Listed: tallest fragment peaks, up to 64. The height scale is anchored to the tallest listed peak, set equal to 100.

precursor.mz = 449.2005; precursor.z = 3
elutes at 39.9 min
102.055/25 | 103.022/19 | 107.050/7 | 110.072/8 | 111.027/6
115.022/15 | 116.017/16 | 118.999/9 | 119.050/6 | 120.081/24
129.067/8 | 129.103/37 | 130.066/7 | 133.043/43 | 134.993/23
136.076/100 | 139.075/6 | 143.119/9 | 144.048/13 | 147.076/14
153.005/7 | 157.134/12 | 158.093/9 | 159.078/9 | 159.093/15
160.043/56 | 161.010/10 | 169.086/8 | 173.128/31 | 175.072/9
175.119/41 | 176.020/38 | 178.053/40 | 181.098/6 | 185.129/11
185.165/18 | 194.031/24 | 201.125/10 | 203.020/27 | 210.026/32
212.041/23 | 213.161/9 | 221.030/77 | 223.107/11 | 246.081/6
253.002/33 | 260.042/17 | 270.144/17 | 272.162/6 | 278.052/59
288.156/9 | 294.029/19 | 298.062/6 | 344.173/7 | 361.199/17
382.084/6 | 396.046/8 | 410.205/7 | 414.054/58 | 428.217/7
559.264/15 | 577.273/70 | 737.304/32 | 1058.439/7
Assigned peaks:
- 175.119: y1+
- 361.199: y2+
- 577.273: y4+
- 737.304: y5+
- 1058.439: y8+
- 175.072: b2+
- 288.156: b3+
- 158.093: y1-NH3+
- 344.173: y2-NH3+
- 559.264: y4-H2O+
- 270.144: b3-H2O+
- 428.217: b5-H2O+
- 147.076: a2+
- 272.162: internal SIA
- 102.055: imm(E)
- 133.043: imm(C(cam))
- 136.076: imm(Y)
- 159.093: imm(W)
Peptide call: SSIASYC[+57.0215]ESWR [secure]
Mods: carbamidomethylation on C7; Elemental formula: C57H84N16O20S; Explained intensity: 33%; Bonds covered: 6 of 10; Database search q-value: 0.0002

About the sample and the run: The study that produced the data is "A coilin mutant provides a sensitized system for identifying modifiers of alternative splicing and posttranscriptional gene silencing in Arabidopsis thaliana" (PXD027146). The biological material was derived from Arabidopsis thaliana. Sample details: strain: Col-0; material: seedlings; time: 2 weeks old. Proteolysis was carried out with trypsin. Spectra were recorded on Q Exactive using HCD fragmentation.